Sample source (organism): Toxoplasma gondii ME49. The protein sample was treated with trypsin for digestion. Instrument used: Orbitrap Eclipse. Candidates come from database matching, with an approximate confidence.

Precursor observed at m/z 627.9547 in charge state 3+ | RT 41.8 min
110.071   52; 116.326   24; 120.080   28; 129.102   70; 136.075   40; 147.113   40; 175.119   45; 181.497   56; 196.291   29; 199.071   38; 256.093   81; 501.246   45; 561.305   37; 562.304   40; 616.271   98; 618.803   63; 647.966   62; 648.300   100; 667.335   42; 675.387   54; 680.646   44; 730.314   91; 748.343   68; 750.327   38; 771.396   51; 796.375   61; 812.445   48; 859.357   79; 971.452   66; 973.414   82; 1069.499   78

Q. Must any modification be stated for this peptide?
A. No modification to report.

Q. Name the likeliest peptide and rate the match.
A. RSEQDNENLEDEYLK
Estimated probability: 99%

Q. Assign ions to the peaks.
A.
ion	m/z
y1+	147.11
y5+	667.34
y6+	796.38
b4+	501.25
b5+	616.27
b6+	730.31
b7+	859.36
y1-H2O+	129.10
immonium Y	136.08

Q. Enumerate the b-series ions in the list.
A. b4, b5, b6 and b7.

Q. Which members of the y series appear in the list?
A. y1, y5 and y6.